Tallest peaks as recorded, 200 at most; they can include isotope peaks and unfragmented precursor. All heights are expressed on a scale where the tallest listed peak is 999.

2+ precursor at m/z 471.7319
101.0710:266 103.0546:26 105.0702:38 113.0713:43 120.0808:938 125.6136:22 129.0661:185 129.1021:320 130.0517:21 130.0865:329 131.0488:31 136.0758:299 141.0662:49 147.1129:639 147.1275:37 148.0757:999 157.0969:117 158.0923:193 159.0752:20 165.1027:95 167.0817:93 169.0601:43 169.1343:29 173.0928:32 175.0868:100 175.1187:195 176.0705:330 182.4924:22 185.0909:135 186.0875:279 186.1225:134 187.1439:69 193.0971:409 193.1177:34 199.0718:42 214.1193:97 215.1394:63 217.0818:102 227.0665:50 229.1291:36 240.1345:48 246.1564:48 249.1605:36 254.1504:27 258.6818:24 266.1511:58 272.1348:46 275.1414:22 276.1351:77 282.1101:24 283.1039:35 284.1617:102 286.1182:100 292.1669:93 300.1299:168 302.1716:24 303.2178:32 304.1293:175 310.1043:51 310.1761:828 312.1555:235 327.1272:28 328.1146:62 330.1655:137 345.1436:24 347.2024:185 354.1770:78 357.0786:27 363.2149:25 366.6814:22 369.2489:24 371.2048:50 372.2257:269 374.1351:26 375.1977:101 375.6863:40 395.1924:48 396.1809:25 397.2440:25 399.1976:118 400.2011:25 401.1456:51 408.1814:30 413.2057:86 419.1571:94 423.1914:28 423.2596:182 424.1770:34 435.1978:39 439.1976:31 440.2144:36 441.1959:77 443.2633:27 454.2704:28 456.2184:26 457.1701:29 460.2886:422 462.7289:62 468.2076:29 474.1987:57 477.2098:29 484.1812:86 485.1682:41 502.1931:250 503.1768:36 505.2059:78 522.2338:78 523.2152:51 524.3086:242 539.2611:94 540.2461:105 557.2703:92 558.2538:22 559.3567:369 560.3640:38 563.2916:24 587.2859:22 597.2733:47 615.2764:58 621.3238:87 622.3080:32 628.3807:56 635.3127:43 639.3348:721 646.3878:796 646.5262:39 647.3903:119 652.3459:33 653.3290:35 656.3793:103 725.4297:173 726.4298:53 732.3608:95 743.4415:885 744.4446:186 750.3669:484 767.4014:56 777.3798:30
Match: [+27.9949]-FQDTLYK
Confidence: 0.85
Other contenders: other (prob. 0.15)
Modifications: formylation on the N-terminus
Monoisotopic mass: 941.4494 Da
Precursor mass error: -0.2 ppm
Intensity explained: 48%
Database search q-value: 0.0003
Protein: Cytochrome b-c1 complex subunit 10, mitochondrial (QCR10, P37299)
Location: 51-57
Order not fixed by the main ion series: none
Annotation:
101.0710 imm Q
120.0808 imm F
129.1021 y1-H2O+
130.0865 y1-NH3+
136.0758 imm Y
147.1129 y1+
148.0757 a1+
176.0705 b1+
187.1439 internal TL-CO
199.0718 internal DT-H2O
215.1394 internal TL
217.0818 internal DT
276.1351 a2+
286.1182 b2-H2O+
292.1669 y2-H2O+
304.1293 b2+
310.1761 y2+
312.1555 internal DTL-H2O
327.1272 internal QDT-H2O
330.1655 internal DTL
345.1436 internal QDT
375.1977 y6-H2O++
375.6863 y6-NH3++
401.1456 b3-H2O+
419.1571 b3+
423.2596 y3+
462.7289 parent-H2O++
502.1931 b4-H2O+
503.1768 b4-NH3+
524.3086 y4+
615.2764 b5-H2O+
621.3238 y5-H2O+
622.3080 y5-NH3+
639.3348 y5+
750.3669 y6-NH3+

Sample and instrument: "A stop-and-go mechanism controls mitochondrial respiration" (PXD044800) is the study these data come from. The sample was sourced from Saccharomyces cerevisiae. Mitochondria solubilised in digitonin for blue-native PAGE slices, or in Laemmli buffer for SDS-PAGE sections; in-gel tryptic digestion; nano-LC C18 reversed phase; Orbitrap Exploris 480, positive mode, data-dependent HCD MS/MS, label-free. Sample conditions: material: mitochondria. The peptides result from digestion with trypsin. Instrument used: Orbitrap Exploris 480.